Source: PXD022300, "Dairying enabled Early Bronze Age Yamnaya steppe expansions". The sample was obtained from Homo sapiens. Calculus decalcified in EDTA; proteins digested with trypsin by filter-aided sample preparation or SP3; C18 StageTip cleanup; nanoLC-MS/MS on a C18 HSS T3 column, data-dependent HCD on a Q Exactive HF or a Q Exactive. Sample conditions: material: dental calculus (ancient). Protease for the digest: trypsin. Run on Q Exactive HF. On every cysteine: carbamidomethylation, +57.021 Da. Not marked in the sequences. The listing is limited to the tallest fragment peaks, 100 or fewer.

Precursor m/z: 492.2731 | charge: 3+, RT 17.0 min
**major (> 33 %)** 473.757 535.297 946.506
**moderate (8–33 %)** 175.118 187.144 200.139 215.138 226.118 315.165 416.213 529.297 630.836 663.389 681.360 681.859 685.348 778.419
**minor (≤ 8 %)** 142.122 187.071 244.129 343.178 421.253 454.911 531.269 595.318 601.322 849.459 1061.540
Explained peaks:
y(1)	175.118
internal AD	187.071
a(2)	187.144
internal AK	200.139
b(2)	215.138
internal KD	244.129
internal AKD	315.165
internal TAKD	416.213
y(8)++	473.757
b(5)	529.297
y(9)++	531.269
y(10)++	595.318
y(11)++	630.836
y(12)++	681.360
y(12)++ 13C	681.859
y(8)	946.506
y(9)	1061.540
Peptide: LTAKDFADIPN(deam)LR, probability 55%; else ITRTGPSAWETKK, probability 10%